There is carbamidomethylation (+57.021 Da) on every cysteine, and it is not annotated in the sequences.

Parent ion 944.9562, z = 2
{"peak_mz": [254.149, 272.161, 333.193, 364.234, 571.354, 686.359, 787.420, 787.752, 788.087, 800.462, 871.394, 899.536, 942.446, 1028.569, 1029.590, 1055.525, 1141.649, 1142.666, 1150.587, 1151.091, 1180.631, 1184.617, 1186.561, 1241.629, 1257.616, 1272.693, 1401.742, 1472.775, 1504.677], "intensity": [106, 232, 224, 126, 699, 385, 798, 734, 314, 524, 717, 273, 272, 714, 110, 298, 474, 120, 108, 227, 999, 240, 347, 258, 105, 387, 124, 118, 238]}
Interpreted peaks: 333.193 (y2), 871.394 (y7), 942.446 (y8), 1055.525 (y9), 1186.561 (y10), 1257.616 (y11), 1504.677 (y13), 272.161 (b3), 254.149 (b3-H2O)
Assignment: LASLSCAMLATAHNDWK, probability 99%
Molecular formula: C81H129N23O25S2
Mass error: +0.4 ppm
Matched intensity: 25%
Cleavages seen: 8 of 16
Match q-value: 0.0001
Protein: Bifunctional protein PutA (putA, Q88D80)
Residues: 628-644
Taxon: Pseudomonas putida
Residues whose order the peaks leave open: L1-S3, S5-C6, T11-D15, W16-K17

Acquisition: The sample was sourced from Pseudomonas putida KT2440. Sample details: strain: PaW85 (KT2440 isogenic); material: whole cells; genotype: truA deletion; medium: M9 glucose + casamino acids; time: mid-log phase. For digestion, trypsin was used. The peptides were measured on LTQ Orbitrap XL.